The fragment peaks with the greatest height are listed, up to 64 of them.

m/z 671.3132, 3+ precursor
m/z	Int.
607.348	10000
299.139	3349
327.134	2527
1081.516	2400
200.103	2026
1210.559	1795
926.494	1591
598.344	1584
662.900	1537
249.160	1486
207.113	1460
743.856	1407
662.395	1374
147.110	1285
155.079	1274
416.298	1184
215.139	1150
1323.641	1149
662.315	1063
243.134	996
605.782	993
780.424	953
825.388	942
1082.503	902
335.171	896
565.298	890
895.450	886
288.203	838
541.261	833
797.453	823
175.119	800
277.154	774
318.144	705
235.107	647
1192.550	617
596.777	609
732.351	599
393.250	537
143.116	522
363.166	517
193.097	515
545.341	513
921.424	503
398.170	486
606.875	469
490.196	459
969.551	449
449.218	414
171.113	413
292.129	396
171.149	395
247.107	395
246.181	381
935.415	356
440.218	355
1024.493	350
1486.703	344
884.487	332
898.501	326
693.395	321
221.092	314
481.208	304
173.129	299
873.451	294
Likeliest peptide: GAAYYYLEGEDSKGDFVK
Confidence: confident, 99%
Mods: none; Chemical formula: C92H130N20O31; Monoisotopic mass: 2010.9211 Da; Error: -1.6 ppm; Bonds covered: 14 of 17; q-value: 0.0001; Order not fixed by the main ion series: G1-A3, G14-D15
Fragment matches:
- 147.110: y1
- 200.103: b3
- 246.181: y2
- 335.171: a4
- 363.166: b4
- 393.250: y3
- 398.170: int. AYY
- 440.218: int. YYL
- 490.196: int. YYY
- 541.261: y10^2+
- 565.298: y5
- 596.777: y11-H2O^2+
- 605.782: y11^2+
- 693.395: y6
- 743.856: y13^2+
- 780.424: y7
- 825.388: y14^2+
- 895.450: y8
- 1024.493: y9
- 1081.516: y10
- 1192.550: y11-H2O
- 1210.559: y11
- 1323.641: y12
- 1486.703: y13

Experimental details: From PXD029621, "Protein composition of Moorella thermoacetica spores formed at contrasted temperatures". Sample source (organism): Moorella thermoacetica ATCC 39073. Spores lysed by bead beating, proteins given a short SDS-PAGE migration and in-gel trypsin digestion; nanoLC C18 75-min gradient on a Q Exactive Plus, data-dependent HCD, label-free spectral counting. Conditions of this sample: strain: ATCC 39073; material: spores; treatment: sporulation at 55 °C; medium: meat liver agar; extract: total spore protein extract. Digestion of the proteins employed trypsin. The instrument was Exactive Plus, and the fragmentation method was HCD.